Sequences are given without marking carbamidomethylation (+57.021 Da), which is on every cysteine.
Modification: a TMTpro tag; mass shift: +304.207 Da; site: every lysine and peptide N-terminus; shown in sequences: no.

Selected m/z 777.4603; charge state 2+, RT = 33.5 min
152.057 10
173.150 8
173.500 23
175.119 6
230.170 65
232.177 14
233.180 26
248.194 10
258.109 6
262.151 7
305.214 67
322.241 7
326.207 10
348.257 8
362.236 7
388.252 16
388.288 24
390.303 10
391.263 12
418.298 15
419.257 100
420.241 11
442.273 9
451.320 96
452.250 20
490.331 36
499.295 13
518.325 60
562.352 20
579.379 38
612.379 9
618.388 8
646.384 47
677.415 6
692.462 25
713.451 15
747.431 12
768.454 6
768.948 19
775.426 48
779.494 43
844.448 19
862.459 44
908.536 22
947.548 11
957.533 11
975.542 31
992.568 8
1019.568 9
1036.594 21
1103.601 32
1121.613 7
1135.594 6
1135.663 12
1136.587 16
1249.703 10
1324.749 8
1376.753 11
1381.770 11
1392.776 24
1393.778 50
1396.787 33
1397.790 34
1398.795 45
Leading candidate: NVQESLQK, 99%
Monoisotopic mass: 1552.9070 Da | Precursor mass error: -0.6 ppm | Bonds covered: 7 of 7 | From protein: Rho-associated protein kinase 1 (Rock1, Q63644) | Precursor neutral mass: 1552.906 Da | Stretches of unproven order: none
Explained peaks:
152.057 10 n/a
173.150 8 n/a
173.500 23 n/a
175.119 6 n/a
230.170 65 n/a
232.177 14 n/a
233.180 26 n/a
248.194 10 n/a
258.109 6 internal-QE
262.151 7 n/a
305.214 67 tag ion
322.241 7 n/a
326.207 10 n/a
348.257 8 n/a
362.236 7 n/a
388.252 16 n/a
388.288 24 n/a
390.303 10 n/a
391.263 12 a1
418.298 15 n/a
419.257 100 b1
420.241 11 n/a
442.273 9 n/a
451.320 96 y1
452.250 20 n/a
490.331 36 a2
499.295 13 n/a
518.325 60 b2
562.352 20 y2-NH3
579.379 38 y2
612.379 9 n/a
618.388 8 a3
646.384 47 b3
677.415 6 n/a
692.462 25 y3
713.451 15 n/a
747.431 12 a4
768.454 6 prec-H2O++
768.948 19 prec-NH3++
775.426 48 b4
779.494 43 y4
844.448 19 b5-H2O
862.459 44 b5
908.536 22 y5
947.548 11 a6
957.533 11 b6-H2O
975.542 31 b6
992.568 8 n/a
1019.568 9 y6-NH3
1036.594 21 y6
1103.601 32 b7
1121.613 7 n/a
1135.594 6 n/a
1135.663 12 y7
1136.587 16 n/a
1249.703 10 n/a
1324.749 8 n/a
1376.753 11 n/a
1381.770 11 n/a
1392.776 24 n/a
1393.778 50 n/a
1396.787 33 n/a
1397.790 34 n/a
1398.795 45 n/a

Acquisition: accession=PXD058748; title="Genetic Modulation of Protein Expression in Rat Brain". In terms of species, the sample is from Rattus norvegicus. Sample conditions: material: whole brain. Digestion enzyme: trypsin. Setup: Orbitrap Fusion, HCD.